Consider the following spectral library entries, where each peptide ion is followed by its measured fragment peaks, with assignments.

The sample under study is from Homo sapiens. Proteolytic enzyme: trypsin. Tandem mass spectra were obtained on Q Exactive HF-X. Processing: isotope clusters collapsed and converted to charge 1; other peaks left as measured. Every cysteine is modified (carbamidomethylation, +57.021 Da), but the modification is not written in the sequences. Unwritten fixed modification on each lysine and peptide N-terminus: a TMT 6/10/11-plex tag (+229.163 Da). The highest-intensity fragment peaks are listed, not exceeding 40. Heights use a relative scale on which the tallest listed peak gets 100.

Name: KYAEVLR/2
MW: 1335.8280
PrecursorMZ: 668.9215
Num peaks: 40
110.071 3
112.087 2 Imm-R-17
155.126 4
156.123 4
158.093 3 y1-17
158.130 2
158.137 3
173.150 3
175.119 26 y1
176.160 2
186.154 2
188.160 2
230.171 26 whole tag
248.181 2
288.204 4 y2
376.277 2
387.272 8 y3
433.297 5
473.330 2
587.429 5 b1
590.873 2
591.367 2
750.418 3 y6
821.531 4 b3
922.578 7 a4
950.573 30 b4
1007.609 2
1021.646 6 a5
1049.642 14 b5
1107.675 3
1161.685 4
1162.728 5 b6
1164.695 8
1178.711 19
1181.721 42
1276.807 5
1319.730 2
1319.811 13
1336.839 100 p
1803.086 3
ID confidence: 99%

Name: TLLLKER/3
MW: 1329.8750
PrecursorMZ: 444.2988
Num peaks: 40
102.055 2 Imm-E
110.072 9
112.087 5 Imm-R-17
116.071 4
120.081 4
136.076 5
158.093 5 y1-17
172.087 3
175.119 36 y1
187.145 3
188.160 3
230.171 38 whole tag
331.219 11 b1
343.255 3
376.277 3
386.261 2
416.308 3 a2
557.388 17 b3
578.369 2
578.894 5 b6^2
644.395 5 y3-17
670.472 5 b4
687.498 3
757.477 3 y4-17
774.505 3 y4
999.735 4 a5
1000.673 6 y6
1004.623 3
1016.630 9
1020.654 6
1022.646 6
1027.730 14 b5
1101.723 8
1128.780 5
1158.743 6
1172.756 22
1175.767 53
1203.764 3
1286.856 3
1330.886 100 p
ID confidence: 90%
Other contenders: TILIERK (prob. 5%)